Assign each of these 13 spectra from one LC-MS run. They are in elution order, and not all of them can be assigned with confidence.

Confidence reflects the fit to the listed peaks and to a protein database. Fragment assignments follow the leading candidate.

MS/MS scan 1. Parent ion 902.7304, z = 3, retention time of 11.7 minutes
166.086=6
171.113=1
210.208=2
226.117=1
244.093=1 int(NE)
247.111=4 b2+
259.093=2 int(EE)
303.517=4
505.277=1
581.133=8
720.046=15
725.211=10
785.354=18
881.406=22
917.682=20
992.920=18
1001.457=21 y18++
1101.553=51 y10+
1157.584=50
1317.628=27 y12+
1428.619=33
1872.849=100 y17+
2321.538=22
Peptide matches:
#1 VM(+15.99)GSANEEPAEEETDGSDQVQRPSK	weak

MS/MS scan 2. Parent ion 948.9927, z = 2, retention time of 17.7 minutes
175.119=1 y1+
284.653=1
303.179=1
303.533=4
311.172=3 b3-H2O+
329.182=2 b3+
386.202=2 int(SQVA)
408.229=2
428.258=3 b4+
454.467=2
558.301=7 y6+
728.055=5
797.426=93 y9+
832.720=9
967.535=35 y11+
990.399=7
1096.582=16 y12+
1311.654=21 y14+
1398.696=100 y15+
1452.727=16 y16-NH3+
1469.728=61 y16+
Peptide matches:
#1 LSQVASSQEGLPAAGPASAR	strong

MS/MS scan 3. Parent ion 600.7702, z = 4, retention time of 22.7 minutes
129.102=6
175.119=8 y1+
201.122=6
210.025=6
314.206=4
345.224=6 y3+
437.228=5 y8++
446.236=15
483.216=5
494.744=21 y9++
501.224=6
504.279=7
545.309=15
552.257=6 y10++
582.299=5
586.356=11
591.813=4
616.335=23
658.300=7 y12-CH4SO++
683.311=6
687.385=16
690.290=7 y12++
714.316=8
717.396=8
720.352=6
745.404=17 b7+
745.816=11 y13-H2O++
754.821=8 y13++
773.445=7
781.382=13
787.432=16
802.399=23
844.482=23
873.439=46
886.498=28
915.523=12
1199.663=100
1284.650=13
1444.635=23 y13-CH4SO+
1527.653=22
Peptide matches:
#1 KPPGFAFM(+15.99)EM(+15.99)EDDRDAADAVR	strong

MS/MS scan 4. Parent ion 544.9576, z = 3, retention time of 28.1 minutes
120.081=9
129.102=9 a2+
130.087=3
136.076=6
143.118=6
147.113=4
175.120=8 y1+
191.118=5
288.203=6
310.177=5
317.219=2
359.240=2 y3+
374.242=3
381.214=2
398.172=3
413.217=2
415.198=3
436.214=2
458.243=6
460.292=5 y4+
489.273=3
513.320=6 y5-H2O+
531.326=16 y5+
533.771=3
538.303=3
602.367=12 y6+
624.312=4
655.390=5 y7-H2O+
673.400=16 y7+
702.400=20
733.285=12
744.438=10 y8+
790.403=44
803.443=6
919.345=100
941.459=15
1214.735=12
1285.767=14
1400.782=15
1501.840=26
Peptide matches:
#1 VGSETTAATAAAAATIAR	strong

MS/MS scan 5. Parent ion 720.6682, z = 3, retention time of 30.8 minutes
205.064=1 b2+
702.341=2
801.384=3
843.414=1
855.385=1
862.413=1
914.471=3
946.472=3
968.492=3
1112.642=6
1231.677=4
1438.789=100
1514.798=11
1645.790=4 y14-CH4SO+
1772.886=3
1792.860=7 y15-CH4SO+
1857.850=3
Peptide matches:
#1 GM(+15.99)VFEEMQRPGTPM(+15.99)YNIK	very weak
#2 GM(+15.99)VFEEM(+15.99)QRPGTPMYNIK	very weak

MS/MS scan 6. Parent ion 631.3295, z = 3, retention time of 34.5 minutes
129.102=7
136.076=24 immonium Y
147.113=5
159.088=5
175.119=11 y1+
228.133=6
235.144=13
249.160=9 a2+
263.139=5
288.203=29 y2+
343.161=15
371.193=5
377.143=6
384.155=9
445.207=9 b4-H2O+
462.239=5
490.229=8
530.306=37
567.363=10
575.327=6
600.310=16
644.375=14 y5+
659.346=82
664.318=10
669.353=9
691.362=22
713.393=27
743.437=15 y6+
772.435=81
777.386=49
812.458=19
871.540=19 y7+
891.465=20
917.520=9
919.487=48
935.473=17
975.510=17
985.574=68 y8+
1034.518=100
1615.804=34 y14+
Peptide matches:
#1 IYGETDEVNKVQLDIR	strong
Probable second peptide in the scan: LNDFLEAGQVR, charge 2, m/z 631.33; its peaks: 228.133 [b2+], 343.161 [b3+], 490.229 [b4+], 530.306 [y5+], 659.346 [y6+], 772.435 [y7+], 1034.518 [y9+]

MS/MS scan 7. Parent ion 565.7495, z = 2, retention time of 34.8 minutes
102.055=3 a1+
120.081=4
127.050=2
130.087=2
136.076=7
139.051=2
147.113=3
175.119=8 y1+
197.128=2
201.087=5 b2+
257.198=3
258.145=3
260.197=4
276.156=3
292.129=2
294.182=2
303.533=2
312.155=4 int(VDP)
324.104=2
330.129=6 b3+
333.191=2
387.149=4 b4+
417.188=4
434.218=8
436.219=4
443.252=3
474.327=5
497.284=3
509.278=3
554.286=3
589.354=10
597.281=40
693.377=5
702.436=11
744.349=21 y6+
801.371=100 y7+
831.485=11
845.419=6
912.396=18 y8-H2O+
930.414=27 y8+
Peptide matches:
#1 EAEGEEVDPR	strong

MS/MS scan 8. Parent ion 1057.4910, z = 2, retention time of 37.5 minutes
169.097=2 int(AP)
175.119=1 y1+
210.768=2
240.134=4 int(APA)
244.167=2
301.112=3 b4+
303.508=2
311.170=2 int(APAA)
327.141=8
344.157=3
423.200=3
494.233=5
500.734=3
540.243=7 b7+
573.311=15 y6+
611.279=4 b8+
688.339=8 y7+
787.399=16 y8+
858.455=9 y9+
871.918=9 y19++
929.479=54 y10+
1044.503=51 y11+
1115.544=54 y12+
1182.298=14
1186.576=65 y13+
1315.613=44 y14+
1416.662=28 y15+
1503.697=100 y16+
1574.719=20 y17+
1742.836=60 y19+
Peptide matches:
#1 AGGDAPAASTEAADAAVDAANAAR	very strong

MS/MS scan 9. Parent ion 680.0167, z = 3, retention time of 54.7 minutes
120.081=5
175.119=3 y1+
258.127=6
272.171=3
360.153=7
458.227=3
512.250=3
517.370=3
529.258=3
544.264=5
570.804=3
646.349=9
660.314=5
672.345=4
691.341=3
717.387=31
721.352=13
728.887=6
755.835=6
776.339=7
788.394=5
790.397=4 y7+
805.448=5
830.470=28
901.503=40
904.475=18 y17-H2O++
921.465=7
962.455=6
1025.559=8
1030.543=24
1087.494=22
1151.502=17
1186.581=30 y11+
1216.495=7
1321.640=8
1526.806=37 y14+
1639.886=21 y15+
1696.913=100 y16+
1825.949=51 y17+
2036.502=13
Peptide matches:
#1 DPEGLALRPELGAAC(+57.02)ELAR	strong

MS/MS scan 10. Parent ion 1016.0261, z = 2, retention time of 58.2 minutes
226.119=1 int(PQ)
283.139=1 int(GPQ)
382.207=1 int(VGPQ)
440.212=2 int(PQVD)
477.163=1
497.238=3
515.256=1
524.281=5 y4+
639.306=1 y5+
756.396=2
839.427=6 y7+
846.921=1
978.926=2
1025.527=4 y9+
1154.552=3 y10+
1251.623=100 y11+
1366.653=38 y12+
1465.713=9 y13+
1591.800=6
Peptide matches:
#1 LAVGPQVDPESVSLDYSVR	strong

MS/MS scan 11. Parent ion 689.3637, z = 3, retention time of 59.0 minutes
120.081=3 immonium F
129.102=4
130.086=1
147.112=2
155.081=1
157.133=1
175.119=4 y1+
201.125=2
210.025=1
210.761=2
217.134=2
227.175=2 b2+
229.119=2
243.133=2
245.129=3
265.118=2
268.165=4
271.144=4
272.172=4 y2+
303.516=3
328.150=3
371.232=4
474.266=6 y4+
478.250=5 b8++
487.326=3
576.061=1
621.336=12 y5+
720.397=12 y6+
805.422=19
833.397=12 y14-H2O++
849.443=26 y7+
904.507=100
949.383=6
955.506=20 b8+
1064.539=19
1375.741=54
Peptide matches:
#1 ILRVPM(+15.99)DNVYEVFTTPR	very strong

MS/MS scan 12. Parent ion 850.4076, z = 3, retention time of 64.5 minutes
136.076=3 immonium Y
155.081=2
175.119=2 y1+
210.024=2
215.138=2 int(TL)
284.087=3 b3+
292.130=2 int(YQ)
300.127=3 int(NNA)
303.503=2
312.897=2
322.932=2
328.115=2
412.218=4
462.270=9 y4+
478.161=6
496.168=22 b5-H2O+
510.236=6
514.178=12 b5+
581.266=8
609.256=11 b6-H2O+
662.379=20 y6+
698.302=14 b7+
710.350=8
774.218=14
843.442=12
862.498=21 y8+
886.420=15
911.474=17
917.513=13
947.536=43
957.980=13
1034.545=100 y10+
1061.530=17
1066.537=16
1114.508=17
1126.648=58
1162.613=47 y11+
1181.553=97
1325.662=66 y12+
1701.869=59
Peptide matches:
#1 (-17.03)-QGDETLAQVNNAYQGDSLTVISSR	strong

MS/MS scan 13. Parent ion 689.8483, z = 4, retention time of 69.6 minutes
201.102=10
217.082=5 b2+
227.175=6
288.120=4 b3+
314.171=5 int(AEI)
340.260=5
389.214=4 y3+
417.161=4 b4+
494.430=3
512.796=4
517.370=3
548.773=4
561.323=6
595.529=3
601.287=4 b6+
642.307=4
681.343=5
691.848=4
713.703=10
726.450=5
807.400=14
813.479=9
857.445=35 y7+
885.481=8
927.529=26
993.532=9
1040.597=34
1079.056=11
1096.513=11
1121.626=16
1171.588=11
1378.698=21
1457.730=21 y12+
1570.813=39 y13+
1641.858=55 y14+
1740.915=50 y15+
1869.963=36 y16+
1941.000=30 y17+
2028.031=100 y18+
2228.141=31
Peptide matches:
#1 TDAEIAQSAEVALSELRDPQKDVDR	very strong

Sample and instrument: This sample is of Chlamydomonas reinhardtii origin. Conditions of this sample: material: cells, membrane-enriched pellet; treatment: control (UV-B blocked); time: 16 h; medium: High Salt Medium. Digestion protease: trypsin. Measurements were performed with Q Exactive HF as the instrument.